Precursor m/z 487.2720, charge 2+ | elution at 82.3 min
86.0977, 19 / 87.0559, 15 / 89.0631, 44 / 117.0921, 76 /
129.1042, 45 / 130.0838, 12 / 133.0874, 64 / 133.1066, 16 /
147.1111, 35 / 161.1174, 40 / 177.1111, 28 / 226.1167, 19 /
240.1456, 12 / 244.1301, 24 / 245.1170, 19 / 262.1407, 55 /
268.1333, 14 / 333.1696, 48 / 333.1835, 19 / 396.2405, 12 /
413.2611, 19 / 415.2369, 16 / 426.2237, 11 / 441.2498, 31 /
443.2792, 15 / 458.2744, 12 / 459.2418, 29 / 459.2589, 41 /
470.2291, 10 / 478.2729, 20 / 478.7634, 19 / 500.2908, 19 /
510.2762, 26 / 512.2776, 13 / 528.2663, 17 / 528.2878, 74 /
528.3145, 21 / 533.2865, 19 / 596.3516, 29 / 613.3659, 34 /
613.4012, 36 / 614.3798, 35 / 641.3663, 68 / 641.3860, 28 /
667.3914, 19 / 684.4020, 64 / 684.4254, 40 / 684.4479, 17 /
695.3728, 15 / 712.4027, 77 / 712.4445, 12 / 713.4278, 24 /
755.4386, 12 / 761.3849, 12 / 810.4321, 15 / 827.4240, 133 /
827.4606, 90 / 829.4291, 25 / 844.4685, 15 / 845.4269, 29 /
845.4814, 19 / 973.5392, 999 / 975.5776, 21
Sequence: RQGVSIADK
Match confidence: 99%
Other candidates: none
Elemental formula: C40H72N14O14
Calculated monoisotopic mass: 972.5352 Da
Precursor error: -5.9 ppm
Explained intensity: 59%
Source protein: Bifunctional DNA-directed RNA polymerase subunit beta-beta' (rpoBC, O25806)
Species: Helicobacter pylori
Residues the ladder does not order: R1-V4
Peak labels:
86.0977, 19 [imm L/I] / 87.0559, 15 [none] / 89.0631, 44 [none] / 117.0921, 76 [none] /
129.1042, 45 [none] / 130.0838, 12 [y1-NH3] / 133.0874, 64 [none] / 133.1066, 16 [none] /
147.1111, 35 [y1] / 161.1174, 40 [none] / 177.1111, 28 [none] / 226.1167, 19 [none] /
240.1456, 12 [none] / 244.1301, 24 [y2-H2O] / 245.1170, 19 [y2-NH3] / 262.1407, 55 [y2] /
268.1333, 14 [b2-NH3] / 333.1696, 48 [none] / 333.1835, 19 [y3] / 396.2405, 12 [none] /
413.2611, 19 [a4] / 415.2369, 16 [none] / 426.2237, 11 [none] / 441.2498, 31 [b4] /
443.2792, 15 [none] / 458.2744, 12 [none] / 459.2418, 29 [none] / 459.2589, 41 [none] /
470.2291, 10 [none] / 478.2729, 20 [prec-H2O++] / 478.7634, 19 [prec-NH3++] / 500.2908, 19 [a5] /
510.2762, 26 [b5-H2O] / 512.2776, 13 [none] / 528.2663, 17 [none] / 528.2878, 74 [b5] /
528.3145, 21 [none] / 533.2865, 19 [y5] / 596.3516, 29 [none] / 613.3659, 34 [none] /
613.4012, 36 [none] / 614.3798, 35 [none] / 641.3663, 68 [b6] / 641.3860, 28 [none] /
667.3914, 19 [none] / 684.4020, 64 [none] / 684.4254, 40 [none] / 684.4479, 17 [none] /
695.3728, 15 [b7-NH3] / 712.4027, 77 [b7] / 712.4445, 12 [none] / 713.4278, 24 [none] /
755.4386, 12 [none] / 761.3849, 12 [none] / 810.4321, 15 [none] / 827.4240, 133 [b8] /
827.4606, 90 [none] / 829.4291, 25 [none] / 844.4685, 15 [none] / 845.4269, 29 [none] /
845.4814, 19 [none] / 973.5392, 999 [prec] / 975.5776, 21 [none]

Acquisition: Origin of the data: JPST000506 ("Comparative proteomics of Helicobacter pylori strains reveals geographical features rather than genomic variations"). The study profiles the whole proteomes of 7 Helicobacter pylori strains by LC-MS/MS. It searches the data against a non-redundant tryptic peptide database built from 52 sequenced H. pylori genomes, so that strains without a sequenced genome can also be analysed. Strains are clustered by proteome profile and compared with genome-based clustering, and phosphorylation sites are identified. Sample details: organism: Helicobacter pylori. Protein cleavage by trypsin.